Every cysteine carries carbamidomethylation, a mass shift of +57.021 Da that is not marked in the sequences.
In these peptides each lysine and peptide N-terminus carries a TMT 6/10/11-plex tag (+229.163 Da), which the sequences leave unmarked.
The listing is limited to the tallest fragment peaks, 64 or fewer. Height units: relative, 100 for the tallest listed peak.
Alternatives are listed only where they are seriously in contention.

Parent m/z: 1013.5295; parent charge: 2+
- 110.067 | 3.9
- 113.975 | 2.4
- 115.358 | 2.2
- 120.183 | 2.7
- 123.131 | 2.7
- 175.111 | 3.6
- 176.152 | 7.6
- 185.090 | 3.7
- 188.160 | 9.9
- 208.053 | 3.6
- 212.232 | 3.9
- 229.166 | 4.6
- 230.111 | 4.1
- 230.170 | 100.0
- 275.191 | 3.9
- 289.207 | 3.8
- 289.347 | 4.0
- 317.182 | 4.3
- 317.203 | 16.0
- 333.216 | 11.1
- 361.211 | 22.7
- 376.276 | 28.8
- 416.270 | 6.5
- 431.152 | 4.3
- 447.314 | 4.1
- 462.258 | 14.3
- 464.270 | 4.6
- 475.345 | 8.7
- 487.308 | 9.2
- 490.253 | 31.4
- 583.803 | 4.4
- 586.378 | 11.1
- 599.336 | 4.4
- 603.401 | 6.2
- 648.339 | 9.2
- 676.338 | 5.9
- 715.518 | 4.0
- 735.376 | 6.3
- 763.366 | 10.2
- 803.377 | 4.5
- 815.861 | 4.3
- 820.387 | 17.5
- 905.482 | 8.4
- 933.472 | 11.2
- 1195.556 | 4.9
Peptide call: MEWSGICTTQQVK
Confidence in the match: high
Competing matches: none close
Mods: only the fixed ones
Molecular formula: C82[13C]8H146N20[15N]2O26S2
Theoretical neutral mass: 2025.0429 Da
Precursor mass error: +0.8 ppm
Intensity explained: 67%
Backbone bonds with an ion: 9 of 12
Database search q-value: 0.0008
Protein: General transcription factor 3C polypeptide 4 (GTF3C4, Q9UKN8)
Position in protein: 251-263
Peak annotations:
- tag ion, 230.170
- a1, 333.216
- b1, 361.211
- y1, 376.276
- a2, 462.258
- y2, 475.345
- b2, 490.253
- y3-NH3, 586.378
- y3, 603.401
- a3, 648.339
- b3, 676.338
- b4, 763.366
- b5, 820.387
- a6, 905.482
- b6, 933.472

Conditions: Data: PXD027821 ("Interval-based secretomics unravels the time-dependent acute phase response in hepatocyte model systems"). The analysed material came from Homo sapiens. Conditions of this sample: material: secretome (cell culture supernatant). enzyme=trypsin. MS/MS acquired on Q Exactive.